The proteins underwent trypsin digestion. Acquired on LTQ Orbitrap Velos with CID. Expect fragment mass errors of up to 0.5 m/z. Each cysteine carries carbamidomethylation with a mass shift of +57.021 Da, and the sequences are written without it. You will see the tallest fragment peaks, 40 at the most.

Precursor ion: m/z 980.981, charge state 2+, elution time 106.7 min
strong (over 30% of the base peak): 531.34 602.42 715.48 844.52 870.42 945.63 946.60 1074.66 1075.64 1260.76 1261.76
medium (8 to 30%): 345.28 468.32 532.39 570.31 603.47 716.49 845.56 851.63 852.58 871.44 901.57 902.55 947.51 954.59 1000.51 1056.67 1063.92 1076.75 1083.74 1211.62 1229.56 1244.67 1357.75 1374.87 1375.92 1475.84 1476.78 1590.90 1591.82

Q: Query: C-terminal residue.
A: Arginine, R.

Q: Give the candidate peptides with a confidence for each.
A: QNQDTNWETELASVLGR, fairly confident

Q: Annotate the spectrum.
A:
ion	m/z
y3 +LGR	345.28
y5 +SV	531.34
y6 +A	602.42
y7 +L	715.48
y8 +E	844.52
y9 +T	945.63
y10 +E	1074.66
y11 +W	1260.76
y12 +N	1374.87
y13 +T	1475.84
y14 +D	1590.90
y10-H2O	1056.67
y12-NH3	1357.75
b4-H2O	468.32
b5-NH3	570.31
b7-NH3	870.42
b10-NH3	1229.56
y5 isotope	532.39
y6 isotope	603.47
y7 isotope	716.49
y8 isotope	845.56
b7-NH3 isotope	871.44
y9 isotope	946.60
y10 isotope	1075.64
y11 isotope	1261.76
y12 isotope	1375.92
y13 isotope	1476.78
y14 isotope	1591.82

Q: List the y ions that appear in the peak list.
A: y3, y5, y6, y7, y8, y9, y10, y11, y12, y13 and y14.

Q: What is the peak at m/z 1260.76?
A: The ion at m/z 1260.76 is y11, corresponding to the last 11 residues (WETELASVLGR), charge 1+.

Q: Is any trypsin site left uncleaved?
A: No missed sites.